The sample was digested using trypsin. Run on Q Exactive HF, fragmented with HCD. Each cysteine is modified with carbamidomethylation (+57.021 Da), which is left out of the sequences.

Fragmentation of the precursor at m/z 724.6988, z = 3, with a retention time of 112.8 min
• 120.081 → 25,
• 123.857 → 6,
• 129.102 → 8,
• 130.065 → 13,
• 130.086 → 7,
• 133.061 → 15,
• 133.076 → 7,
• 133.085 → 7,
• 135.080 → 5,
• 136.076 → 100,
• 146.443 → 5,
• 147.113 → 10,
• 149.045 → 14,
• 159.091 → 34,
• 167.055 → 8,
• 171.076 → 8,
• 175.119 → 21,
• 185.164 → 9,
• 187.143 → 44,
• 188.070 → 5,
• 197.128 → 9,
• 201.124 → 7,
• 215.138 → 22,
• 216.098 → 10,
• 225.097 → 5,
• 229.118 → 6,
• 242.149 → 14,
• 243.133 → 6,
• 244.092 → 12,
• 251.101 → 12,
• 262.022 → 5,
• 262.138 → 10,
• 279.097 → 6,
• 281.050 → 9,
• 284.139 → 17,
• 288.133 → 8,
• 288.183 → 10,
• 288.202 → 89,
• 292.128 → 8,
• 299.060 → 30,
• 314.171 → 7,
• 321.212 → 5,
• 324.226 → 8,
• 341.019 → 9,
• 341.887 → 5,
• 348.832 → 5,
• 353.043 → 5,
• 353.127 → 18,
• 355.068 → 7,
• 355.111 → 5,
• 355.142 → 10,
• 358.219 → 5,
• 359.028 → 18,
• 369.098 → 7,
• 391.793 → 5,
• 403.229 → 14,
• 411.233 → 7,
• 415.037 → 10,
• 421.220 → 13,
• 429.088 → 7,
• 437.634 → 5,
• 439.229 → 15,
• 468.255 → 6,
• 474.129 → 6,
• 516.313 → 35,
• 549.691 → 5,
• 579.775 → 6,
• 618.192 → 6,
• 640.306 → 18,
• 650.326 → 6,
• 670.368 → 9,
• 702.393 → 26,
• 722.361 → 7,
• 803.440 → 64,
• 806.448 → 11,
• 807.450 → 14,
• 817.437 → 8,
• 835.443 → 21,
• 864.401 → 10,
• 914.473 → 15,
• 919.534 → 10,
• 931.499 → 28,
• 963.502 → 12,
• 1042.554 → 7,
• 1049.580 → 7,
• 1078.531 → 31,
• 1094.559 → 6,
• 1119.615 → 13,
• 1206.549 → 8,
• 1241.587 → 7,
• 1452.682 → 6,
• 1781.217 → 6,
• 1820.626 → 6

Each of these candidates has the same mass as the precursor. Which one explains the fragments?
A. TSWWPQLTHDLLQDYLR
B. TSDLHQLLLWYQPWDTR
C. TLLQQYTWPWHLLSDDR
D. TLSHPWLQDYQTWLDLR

Candidate D: TLSHPWLQDYQTWLDLR. Number of matched b and y ions: 3 for A, 1 for B, 2 for C and 15 for D.

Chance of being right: 99%
Annotated peaks:
136.076	imm Y
159.091	imm W
175.119	y1+
187.143	a2+
197.128	b2-H2O+
201.124	internal LS
215.138	b2+
216.098	internal QD-CO
225.097	internal SH
229.118	internal LD
242.149	internal LQ
244.092	internal QD
251.101	internal DY-CO
279.097	internal DY
284.139	internal PW
288.133	internal TW
288.202	y2+
292.128	internal YQ
403.229	y3+
411.233	a4+
421.220	b4-H2O+
439.229	b4+
516.313	y4+
640.306	internal PWLQD
702.393	y5+
722.361	b6+
803.440	y6+
807.450	a7+
817.437	b7-H2O+
835.443	b7+
914.473	y7-NH3+
931.499	y7+
963.502	b8+
1078.531	b9+
1094.559	y8+
1241.587	b10+
1452.682	b12-H2O+